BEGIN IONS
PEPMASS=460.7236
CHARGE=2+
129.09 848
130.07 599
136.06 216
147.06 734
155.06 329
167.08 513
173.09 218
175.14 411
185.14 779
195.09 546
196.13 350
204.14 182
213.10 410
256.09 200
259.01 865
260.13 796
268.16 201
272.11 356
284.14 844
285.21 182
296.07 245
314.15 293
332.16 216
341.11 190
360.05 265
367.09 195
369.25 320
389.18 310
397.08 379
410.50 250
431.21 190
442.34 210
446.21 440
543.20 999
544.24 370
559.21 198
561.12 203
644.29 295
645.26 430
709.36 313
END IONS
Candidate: EM(ox)TPGEIK (firm)
Modifications: oxidation on M2
Precursor error: +0.6 ppm
Share of listed intensity explained: 35%
Protein: Phosphorylase b kinase regulatory subunit alpha, skeletal muscle isoform (Phka1, Q64649)
Location: 1118-1125
Taxon: Rattus norvegicus
Observed mass: 919.433 Da
Labelled peaks: {"y1": 147.06, "y3": 389.18, "y4": 446.21, "y5": 543.20, "y5^2": 272.11, "y6": 644.29, "y1-H2O": 129.09, "b2-H2O": 259.01, "b3-H2O": 360.05, "y5 iso1": 544.24}

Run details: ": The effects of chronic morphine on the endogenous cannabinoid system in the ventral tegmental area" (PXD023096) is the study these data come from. Organism: Rattus norvegicus. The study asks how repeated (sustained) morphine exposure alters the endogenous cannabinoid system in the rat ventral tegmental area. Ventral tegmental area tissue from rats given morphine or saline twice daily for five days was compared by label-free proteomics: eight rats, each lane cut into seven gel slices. Conditions of this sample: strain: Sprague Dawley; material: ventral tegmental area tissue; extract: RIPA lysate, SDS-PAGE in-gel trypsin digest. Mass spectrometer: Orbitrap Fusion Lumos. Fragments were measured at unit resolution, so match them within 0.5 m/z.